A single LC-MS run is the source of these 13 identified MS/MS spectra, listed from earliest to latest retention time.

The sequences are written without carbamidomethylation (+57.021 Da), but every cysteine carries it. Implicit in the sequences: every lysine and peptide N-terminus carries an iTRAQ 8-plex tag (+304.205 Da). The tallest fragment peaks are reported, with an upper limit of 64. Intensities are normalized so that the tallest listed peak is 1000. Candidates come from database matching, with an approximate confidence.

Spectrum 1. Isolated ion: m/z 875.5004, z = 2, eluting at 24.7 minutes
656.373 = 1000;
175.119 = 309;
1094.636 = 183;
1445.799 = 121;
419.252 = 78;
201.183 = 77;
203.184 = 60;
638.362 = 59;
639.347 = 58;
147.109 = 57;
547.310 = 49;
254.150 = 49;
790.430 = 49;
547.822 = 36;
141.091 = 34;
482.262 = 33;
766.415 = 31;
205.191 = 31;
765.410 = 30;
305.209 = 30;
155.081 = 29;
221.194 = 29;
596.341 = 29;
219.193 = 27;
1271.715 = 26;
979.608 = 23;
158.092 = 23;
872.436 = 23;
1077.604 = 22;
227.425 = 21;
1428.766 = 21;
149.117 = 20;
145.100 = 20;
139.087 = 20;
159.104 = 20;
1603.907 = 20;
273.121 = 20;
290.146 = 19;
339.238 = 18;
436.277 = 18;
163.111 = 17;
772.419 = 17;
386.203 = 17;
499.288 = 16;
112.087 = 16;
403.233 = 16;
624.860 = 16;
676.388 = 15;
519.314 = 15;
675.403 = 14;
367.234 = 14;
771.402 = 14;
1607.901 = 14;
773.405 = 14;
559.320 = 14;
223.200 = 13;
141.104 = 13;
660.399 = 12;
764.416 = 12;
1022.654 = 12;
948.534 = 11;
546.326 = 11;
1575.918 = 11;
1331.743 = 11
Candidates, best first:
  NQKDPGVLDR	99%
PTMs: only the fixed ones
Labelled peaks: 656.373 (y6), 175.119 (y1), 1094.636 (b4), 419.252 (b1), 638.362 (y6-H2O), 639.347 (y6-NH3), 547.310 (b2), 254.150 (int(PGV)), 482.262 (int(PGVLD)), 155.081 (int(PG)), 596.341 (b5++), 979.608 (b3), 158.092 (y1-NH3), 1077.604 (b4-NH3), 273.121 (y2-NH3), 290.146 (y2), 386.203 (y7++), 112.087 (imm(R-NH3)), 403.233 (y3), 624.860 (b6++), 519.314 (a2), 367.234 (int(PGVL)), 771.402 (y7), 559.320 (y5), 1575.918 (b9), 1331.743 (y9)

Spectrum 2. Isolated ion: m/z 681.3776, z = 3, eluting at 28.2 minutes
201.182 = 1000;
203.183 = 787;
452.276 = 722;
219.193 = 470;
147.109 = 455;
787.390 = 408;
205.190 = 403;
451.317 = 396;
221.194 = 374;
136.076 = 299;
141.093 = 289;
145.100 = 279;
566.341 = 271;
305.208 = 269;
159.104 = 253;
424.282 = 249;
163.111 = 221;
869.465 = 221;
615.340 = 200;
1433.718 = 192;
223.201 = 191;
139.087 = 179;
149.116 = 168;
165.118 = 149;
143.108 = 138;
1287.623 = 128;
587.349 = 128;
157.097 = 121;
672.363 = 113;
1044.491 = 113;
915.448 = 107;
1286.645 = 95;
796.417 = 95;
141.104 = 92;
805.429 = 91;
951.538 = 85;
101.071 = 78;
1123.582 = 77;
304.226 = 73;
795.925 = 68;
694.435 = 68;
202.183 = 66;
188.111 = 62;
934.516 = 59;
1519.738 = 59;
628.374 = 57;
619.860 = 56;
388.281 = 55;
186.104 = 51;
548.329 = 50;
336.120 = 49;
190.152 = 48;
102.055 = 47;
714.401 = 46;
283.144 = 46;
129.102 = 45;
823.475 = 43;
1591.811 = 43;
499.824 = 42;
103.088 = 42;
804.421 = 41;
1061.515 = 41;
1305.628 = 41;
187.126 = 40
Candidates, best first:
  FYGDQEKDK	99%
PTMs: only the fixed ones
Labelled peaks: 452.276 (b1), 787.390 (b4), 451.317 (y1), 136.076 (imm(Y)), 566.341 (y2), 424.282 (a1), 615.340 (b2), 587.349 (a2), 672.363 (b3), 1044.491 (b6), 915.448 (b5), 796.417 (b8++), 805.429 (int(DQEK)), 101.071 (imm(Q)), 795.925 (y8++), 628.374 (y5++), 619.860 (y5-NH3++), 548.329 (y2-H2O), 336.120 (int(YGD)), 102.055 (imm(E)), 714.401 (y7++), 1591.811 (b8), 499.824 (y3++)

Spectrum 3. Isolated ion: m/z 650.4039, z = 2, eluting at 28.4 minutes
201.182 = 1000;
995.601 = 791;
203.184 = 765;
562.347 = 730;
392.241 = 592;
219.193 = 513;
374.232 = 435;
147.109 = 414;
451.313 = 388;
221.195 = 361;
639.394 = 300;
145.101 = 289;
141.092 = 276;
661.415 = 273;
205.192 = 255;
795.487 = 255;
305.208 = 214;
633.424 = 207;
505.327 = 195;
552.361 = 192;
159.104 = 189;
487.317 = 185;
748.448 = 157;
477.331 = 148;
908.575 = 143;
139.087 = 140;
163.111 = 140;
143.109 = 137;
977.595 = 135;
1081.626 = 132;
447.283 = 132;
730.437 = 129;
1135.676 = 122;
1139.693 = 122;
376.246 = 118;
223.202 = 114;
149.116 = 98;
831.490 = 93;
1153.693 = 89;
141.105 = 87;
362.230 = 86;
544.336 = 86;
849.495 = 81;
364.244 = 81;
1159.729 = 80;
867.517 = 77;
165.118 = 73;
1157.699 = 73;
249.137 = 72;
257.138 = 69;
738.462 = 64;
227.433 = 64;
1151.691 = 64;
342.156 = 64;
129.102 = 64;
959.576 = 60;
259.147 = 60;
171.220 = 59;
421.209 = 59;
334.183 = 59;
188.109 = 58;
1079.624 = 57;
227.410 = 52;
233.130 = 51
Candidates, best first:
  SLGVSTK	99%
PTMs: only the fixed ones
Labelled peaks: 562.347 (b3), 392.241 (b1), 451.313 (y1), 639.394 (y3), 661.415 (b4), 795.487 (y5), 305.208 (intact tag), 633.424 (a4), 505.327 (b2), 552.361 (y2), 487.317 (b2-H2O), 748.448 (b5), 477.331 (a2), 908.575 (y6), 730.437 (b5-H2O), 831.490 (b6-H2O), 544.336 (b3-H2O), 849.495 (b6), 364.244 (a1), 738.462 (y4)

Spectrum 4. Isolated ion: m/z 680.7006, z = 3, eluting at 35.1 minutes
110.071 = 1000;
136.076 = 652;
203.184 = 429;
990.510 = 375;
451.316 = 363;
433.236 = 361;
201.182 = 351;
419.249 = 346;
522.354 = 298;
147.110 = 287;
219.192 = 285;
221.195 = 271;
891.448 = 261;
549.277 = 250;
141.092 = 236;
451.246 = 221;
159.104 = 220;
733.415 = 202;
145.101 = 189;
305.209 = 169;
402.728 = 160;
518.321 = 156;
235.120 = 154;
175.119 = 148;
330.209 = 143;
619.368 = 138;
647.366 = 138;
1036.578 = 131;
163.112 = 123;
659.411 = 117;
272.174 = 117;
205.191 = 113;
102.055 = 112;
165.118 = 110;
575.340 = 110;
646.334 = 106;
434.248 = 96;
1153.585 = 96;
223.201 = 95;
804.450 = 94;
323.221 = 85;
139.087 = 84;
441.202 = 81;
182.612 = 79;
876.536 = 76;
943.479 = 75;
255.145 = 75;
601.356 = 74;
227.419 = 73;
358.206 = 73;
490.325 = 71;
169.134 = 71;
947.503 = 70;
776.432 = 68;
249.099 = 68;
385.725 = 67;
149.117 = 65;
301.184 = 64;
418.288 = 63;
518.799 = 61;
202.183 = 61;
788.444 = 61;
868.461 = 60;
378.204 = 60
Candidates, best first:
  NVTNAADYVEHAK	99%
PTMs: only the fixed ones
Labelled peaks: 110.071 (imm(H)), 136.076 (imm(Y)), 990.510 (b7), 451.316 (y1), 419.249 (b1), 522.354 (y2), 733.415 (b4), 305.209 (intact tag), 518.321 (b2), 330.209 (y3++), 619.368 (b3), 659.411 (y3), 102.055 (imm(E)), 1153.585 (b8), 804.450 (b5), 601.356 (b3-H2O), 490.325 (a2), 385.725 (y4-H2O++), 788.444 (y4)

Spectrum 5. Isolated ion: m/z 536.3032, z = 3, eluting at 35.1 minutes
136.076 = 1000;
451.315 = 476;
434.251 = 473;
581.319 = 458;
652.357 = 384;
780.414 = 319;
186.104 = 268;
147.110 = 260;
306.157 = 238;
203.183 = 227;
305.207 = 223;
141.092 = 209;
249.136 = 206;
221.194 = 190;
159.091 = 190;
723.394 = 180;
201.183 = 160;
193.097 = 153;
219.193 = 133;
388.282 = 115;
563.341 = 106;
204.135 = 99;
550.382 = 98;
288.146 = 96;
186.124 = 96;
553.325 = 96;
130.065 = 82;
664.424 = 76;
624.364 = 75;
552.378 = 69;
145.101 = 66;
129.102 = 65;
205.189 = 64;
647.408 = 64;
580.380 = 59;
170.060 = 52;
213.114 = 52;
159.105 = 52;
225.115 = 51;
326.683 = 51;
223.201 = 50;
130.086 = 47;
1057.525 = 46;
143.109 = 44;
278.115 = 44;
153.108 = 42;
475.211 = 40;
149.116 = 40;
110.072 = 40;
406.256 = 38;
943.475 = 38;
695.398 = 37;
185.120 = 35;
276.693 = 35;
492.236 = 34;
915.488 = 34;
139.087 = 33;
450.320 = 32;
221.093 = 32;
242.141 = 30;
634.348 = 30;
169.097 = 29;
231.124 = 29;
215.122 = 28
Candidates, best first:
  EFAAGYNVK	99%
PTMs: only the fixed ones
Labelled peaks: 136.076 (imm(Y)), 451.315 (y1), 434.251 (b1), 581.319 (b2), 652.357 (b3), 780.414 (b5), 723.394 (b4), 193.097 (int(GY-CO)), 550.382 (y2), 553.325 (a2), 664.424 (y3), 624.364 (a3), 1057.525 (b7), 406.256 (a1), 943.475 (b6), 695.398 (a4), 221.093 (int(GY)), 634.348 (b3-H2O)

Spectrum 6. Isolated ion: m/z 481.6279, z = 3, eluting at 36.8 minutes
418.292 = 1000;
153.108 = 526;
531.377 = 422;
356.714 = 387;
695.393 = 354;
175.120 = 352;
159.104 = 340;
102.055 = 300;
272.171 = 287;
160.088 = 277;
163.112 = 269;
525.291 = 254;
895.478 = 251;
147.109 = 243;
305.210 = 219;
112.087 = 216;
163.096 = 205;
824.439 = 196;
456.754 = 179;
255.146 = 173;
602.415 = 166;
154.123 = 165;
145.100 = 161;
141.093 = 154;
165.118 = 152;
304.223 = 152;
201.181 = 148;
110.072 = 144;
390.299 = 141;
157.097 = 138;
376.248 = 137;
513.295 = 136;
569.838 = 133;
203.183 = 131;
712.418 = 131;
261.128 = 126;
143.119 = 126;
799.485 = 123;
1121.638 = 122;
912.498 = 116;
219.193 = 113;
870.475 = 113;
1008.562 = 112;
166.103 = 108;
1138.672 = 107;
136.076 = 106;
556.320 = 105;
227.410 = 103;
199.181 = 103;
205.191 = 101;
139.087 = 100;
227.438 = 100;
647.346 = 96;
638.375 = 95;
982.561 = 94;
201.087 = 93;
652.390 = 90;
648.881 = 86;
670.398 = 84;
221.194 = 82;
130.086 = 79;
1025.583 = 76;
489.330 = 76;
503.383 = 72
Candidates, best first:
  LLAEGLNRPR	99%
PTMs: only the fixed ones
Labelled peaks: 418.292 (b1), 531.377 (b2), 356.714 (y6++), 695.393 (y6-NH3), 175.120 (y1), 102.055 (imm(E)), 272.171 (y2), 525.291 (y4-NH3), 895.478 (y8-NH3), 305.210 (intact tag), 112.087 (imm(R-NH3)), 824.439 (y7-NH3), 456.754 (y8++), 255.146 (y2-NH3), 602.415 (b3), 390.299 (a1), 513.295 (y9++), 712.418 (y6), 912.498 (y8), 1008.562 (y9-NH3), 638.375 (y5-NH3), 201.087 (int(AE)), 1025.583 (y9), 503.383 (a2)

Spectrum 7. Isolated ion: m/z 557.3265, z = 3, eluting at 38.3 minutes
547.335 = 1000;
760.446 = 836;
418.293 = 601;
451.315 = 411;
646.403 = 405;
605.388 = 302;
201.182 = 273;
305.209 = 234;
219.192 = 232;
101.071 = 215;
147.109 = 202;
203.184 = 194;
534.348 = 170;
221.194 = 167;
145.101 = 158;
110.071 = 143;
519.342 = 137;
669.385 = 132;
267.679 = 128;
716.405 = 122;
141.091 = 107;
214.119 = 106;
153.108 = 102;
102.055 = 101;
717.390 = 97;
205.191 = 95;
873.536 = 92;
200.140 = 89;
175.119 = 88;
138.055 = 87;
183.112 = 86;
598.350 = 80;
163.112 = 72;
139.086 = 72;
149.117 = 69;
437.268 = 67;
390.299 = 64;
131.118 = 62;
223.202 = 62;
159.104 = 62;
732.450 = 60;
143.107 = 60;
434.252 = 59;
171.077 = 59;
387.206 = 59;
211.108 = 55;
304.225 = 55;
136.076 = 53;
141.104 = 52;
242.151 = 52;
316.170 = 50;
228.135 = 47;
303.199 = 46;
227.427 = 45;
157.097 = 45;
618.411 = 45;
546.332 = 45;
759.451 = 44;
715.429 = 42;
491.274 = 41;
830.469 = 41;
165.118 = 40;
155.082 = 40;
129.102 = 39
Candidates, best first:
  LEVNLQAM(ox)K	99%
PTMs: oxidation on M8
Labelled peaks: 547.335 (b2), 760.446 (b4), 418.293 (b1), 451.315 (y1), 646.403 (b3), 605.388 (y3-CH4SO), 305.209 (intact tag), 101.071 (imm(Q)), 534.348 (y2-CH4SO), 519.342 (a2), 669.385 (y3), 214.119 (int(VN)), 102.055 (imm(E)), 873.536 (b5), 200.140 (int(NL-CO)), 598.350 (y2), 390.299 (a1), 732.450 (a4), 242.151 (int(LQ)), 228.135 (int(NL)), 618.411 (a3)

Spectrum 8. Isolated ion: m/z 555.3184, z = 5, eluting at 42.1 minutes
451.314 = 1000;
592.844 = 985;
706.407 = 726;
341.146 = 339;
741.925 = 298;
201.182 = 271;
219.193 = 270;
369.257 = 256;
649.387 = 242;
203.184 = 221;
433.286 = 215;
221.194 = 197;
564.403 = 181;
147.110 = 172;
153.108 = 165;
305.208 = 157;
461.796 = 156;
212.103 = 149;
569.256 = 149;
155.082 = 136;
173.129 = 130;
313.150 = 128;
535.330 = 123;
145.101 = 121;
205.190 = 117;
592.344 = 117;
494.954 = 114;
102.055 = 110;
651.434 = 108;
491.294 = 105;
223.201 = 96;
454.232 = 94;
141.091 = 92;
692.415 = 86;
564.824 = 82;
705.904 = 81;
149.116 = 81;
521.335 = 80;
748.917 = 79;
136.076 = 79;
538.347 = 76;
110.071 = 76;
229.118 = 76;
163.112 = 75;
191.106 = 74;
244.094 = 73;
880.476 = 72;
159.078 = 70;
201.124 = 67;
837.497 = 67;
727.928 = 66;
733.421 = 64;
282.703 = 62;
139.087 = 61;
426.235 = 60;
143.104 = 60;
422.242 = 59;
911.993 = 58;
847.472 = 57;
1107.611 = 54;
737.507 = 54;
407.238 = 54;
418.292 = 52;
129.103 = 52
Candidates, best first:
  KQGFDLNAPGGEIDASLK	99%
PTMs: only the fixed ones
Labelled peaks: 451.314 (y1), 592.844 (b5++), 706.407 (b7++), 341.146 (int(PGGE)), 741.925 (b8++), 369.257 (b1++), 649.387 (b6++), 433.286 (b2++), 564.403 (y2), 305.208 (intact tag), 461.796 (b3++), 212.103 (int(PGG)), 569.256 (int(PGGEID)), 155.082 (int(PG)), 173.129 (int(SL-CO)), 535.330 (b4++), 102.055 (imm(E)), 651.434 (y3), 229.118 (int(DL)), 201.124 (int(SL)), 837.497 (y5), 282.703 (y2++), 911.993 (b12++), 847.472 (b11++), 737.507 (b1)

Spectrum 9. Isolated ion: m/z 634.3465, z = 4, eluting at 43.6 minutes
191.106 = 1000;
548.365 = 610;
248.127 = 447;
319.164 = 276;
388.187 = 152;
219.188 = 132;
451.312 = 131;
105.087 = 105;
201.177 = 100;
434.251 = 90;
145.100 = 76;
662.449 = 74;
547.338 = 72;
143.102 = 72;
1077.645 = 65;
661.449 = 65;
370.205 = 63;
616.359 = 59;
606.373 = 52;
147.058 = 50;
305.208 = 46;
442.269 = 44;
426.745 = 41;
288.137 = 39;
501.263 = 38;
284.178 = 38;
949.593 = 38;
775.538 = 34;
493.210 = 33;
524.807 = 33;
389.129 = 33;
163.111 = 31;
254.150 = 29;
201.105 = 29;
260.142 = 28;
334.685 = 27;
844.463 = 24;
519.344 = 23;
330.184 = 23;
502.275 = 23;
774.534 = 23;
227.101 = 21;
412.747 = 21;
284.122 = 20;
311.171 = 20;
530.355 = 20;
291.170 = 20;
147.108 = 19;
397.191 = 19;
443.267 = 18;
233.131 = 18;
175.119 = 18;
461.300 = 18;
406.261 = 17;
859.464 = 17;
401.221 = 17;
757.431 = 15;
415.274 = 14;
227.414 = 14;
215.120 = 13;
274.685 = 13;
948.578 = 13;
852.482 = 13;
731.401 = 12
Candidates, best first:
  HPEAILTPMPEGLSQQQVVR	90%
PTMs: only the fixed ones
Labelled peaks: 370.205 (b4++), 442.269 (b1), 426.745 (b5++), 524.807 (b7-H2O++), 334.685 (b3++), 844.463 (y7), 175.119 (y1), 757.431 (y6), 852.482 (b5)

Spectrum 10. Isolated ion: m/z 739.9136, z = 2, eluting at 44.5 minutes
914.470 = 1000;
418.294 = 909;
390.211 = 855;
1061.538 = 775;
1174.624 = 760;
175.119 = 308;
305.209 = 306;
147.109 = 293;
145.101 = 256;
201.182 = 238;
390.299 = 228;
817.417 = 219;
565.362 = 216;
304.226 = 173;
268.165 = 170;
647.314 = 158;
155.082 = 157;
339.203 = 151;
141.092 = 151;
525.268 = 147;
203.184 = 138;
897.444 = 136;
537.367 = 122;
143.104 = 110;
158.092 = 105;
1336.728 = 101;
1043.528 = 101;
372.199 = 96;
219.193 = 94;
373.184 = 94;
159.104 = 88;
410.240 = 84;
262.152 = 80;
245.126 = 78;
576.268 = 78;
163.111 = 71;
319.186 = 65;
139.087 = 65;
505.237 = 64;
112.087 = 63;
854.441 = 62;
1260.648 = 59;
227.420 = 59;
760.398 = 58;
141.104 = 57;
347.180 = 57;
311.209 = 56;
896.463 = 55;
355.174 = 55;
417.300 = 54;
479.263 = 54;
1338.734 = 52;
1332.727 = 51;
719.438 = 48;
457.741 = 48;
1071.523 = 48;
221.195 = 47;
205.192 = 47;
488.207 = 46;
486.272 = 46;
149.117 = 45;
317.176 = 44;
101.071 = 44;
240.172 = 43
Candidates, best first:
  IFPGLAADQSR	99%
PTMs: only the fixed ones
Labelled peaks: 914.470 (y9), 418.294 (b1), 390.211 (y3), 1061.538 (y10), 175.119 (y1), 390.299 (a1), 817.417 (y8), 565.362 (b2), 268.165 (int(PGL)), 647.314 (y6), 155.082 (int(PG)), 339.203 (int(PGLA)), 525.268 (int(PGLAAD)), 897.444 (y9-NH3), 537.367 (a2), 158.092 (y1-NH3), 1043.528 (y10-H2O), 372.199 (y3-H2O), 373.184 (y3-NH3), 410.240 (int(PGLAA)), 262.152 (y2), 245.126 (y2-NH3), 576.268 (y5), 505.237 (y4), 112.087 (imm(R-NH3)), 760.398 (y7), 896.463 (y9-H2O), 719.438 (b4), 457.741 (y9++), 488.207 (y4-NH3), 101.071 (imm(Q))

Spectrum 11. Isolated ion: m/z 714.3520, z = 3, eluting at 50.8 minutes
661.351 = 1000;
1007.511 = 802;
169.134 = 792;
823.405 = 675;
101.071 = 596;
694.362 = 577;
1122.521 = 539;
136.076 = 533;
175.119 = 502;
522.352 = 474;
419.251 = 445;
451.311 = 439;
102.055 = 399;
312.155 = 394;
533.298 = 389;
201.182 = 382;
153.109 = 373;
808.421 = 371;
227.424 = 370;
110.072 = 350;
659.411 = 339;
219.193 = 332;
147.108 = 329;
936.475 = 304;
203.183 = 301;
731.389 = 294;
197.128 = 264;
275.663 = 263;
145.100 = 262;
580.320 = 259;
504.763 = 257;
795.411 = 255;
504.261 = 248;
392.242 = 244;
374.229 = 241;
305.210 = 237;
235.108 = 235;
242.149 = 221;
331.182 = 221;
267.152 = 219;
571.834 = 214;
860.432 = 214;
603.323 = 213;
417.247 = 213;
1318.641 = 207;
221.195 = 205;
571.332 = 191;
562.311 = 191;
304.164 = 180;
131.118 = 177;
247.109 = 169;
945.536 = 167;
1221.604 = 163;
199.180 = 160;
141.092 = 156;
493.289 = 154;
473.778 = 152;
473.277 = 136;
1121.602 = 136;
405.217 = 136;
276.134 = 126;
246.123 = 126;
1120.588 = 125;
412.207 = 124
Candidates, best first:
  STSNEPVDFEQWIER	99%
PTMs: only the fixed ones
Labelled peaks: 1007.511 (y7), 823.405 (b5), 101.071 (imm(Q)), 694.362 (b4), 1122.521 (y8), 175.119 (y1), 102.055 (imm(E)), 312.155 (int(PVD)), 731.389 (y5), 580.320 (b3), 795.411 (a5), 392.242 (b1), 305.210 (intact tag), 860.432 (y6), 603.323 (y4), 417.247 (y3), 1318.641 (y10), 562.311 (b3-H2O), 304.164 (y2), 1221.604 (y9), 493.289 (b2)

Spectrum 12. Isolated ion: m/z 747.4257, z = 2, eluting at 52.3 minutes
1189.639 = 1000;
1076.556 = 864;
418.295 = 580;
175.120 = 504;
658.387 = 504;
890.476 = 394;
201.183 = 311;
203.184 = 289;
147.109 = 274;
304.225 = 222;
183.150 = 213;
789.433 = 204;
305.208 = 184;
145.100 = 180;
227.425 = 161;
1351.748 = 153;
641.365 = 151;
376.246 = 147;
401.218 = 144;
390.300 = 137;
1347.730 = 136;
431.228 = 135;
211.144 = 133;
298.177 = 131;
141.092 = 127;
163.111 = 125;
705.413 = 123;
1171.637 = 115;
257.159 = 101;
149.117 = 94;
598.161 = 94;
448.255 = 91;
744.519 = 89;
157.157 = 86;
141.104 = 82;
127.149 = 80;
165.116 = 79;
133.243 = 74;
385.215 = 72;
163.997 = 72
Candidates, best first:
  LWTMPISSVR	99%
PTMs: only the fixed ones
Labelled peaks: 1076.556 (y9), 418.295 (b1), 175.120 (y1), 658.387 (y6), 890.476 (y8), 183.150 (int(PI-CO)), 789.433 (y7), 641.365 (y6-NH3), 390.300 (a1), 431.228 (y4-NH3), 211.144 (int(PI)), 298.177 (int(PIS)), 705.413 (b3), 257.159 (y2-NH3), 448.255 (y4)

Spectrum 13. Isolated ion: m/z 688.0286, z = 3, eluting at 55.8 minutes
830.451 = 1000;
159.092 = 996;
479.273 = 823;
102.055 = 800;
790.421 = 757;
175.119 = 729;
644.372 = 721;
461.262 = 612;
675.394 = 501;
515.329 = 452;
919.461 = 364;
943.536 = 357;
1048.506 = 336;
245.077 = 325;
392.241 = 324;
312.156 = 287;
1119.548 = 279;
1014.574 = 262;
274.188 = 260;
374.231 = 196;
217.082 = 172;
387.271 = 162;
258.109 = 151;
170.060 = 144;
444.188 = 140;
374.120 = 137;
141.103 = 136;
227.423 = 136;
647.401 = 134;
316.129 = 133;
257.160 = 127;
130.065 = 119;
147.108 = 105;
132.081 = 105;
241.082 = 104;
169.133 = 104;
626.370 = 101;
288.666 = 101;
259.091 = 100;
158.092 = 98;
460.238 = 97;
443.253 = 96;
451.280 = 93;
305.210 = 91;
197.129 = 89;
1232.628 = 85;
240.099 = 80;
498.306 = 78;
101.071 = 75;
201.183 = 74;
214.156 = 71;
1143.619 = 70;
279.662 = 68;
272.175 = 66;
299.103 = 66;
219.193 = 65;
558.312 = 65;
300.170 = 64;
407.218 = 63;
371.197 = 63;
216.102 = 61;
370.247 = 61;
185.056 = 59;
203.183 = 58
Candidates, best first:
  SSPVDEEALWEQLVR	99%
PTMs: only the fixed ones
Labelled peaks: 830.451 (y6), 159.092 (imm(W)), 479.273 (b2), 102.055 (imm(E)), 790.421 (b5), 175.119 (y1), 644.372 (y5), 461.262 (b2-H2O), 675.394 (b4), 515.329 (y4), 919.461 (b6), 943.536 (y7), 1048.506 (b7), 245.077 (int(DE)), 392.241 (b1), 312.156 (int(PVD)), 1119.548 (b8), 1014.574 (y8), 274.188 (y2), 217.082 (int(DE-CO)), 387.271 (y3), 258.109 (int(EQ)), 444.188 (int(WEQ)), 374.120 (int(DEE)), 647.401 (a4), 316.129 (int(WE)), 257.160 (y2-NH3), 241.082 (int(EE-H2O)), 169.133 (int(PV-CO)), 626.370 (y5-H2O), 259.091 (int(EE)), 158.092 (y1-NH3), 451.280 (a2), 305.210 (intact tag), 197.129 (int(PV)), 1232.628 (b9), 240.099 (int(EQ-H2O)), 498.306 (y4-NH3), 101.071 (imm(Q)), 1143.619 (y9), 272.175 (int(LW-CO)), 558.312 (b3-H2O), 300.170 (int(LW)), 407.218 (y6-NH3++), 370.247 (y3-NH3)

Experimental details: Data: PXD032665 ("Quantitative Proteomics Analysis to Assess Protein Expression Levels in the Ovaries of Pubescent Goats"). The sample material stems from Capra hircus. Sample conditions: strain: Anhui white goat; material: ovary; itraq mix: prepubertal and pubertal ovaries. Enzyme: trypsin. Tandem mass spectra were obtained on Q Exactive HF.